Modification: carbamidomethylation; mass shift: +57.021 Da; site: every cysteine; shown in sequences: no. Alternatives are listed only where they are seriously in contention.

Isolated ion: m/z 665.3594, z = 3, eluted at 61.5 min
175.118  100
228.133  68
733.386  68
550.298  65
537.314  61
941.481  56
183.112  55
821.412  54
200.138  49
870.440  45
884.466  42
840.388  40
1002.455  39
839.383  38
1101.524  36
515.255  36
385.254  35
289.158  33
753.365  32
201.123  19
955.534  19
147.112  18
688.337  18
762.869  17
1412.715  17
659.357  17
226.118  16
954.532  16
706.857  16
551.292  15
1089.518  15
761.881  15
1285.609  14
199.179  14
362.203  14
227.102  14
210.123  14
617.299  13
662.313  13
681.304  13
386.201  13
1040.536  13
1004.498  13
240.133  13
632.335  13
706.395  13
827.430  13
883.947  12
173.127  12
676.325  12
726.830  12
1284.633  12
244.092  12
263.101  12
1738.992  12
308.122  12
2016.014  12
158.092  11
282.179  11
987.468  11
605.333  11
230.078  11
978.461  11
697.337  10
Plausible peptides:
1) QVIIQKDEVAHTLTENR (prob. 99%)
Monoisotopic mass: 1993.0593 Da; Mass error: -1.4 ppm; Share of listed intensity explained: 38%; Backbone bonds with an ion: 11 of 16; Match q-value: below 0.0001; Organism: Mytilus edulis; Neutral mass: 1993.056 Da; Order taken from the database: Q1-V2, I4-Q5, D7-E8, L13-E15
Ion assignments:
ion	m/z
y1	175.12
y2	289.16
y5	632.34
y6	733.39
y7	870.44
y8	941.48
y9	1040.54
y11	1284.63
y12	1412.72
y12++	706.86
y14++	827.43
b2	228.13
b8	954.53
y1-NH3	158.09
y13-H2O++	761.88
b2-H2O	210.12
a2	200.14
prec-H2O+++	659.36
b8 M+1	955.53

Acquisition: This sample is of Mytilus edulis origin. Experimental condition: material: digestive gland mitochondria; extract: phosphoprotein enrichment; treatment: normoxic control. The protein sample was treated with trypsin for digestion. Data were collected on Q Exactive.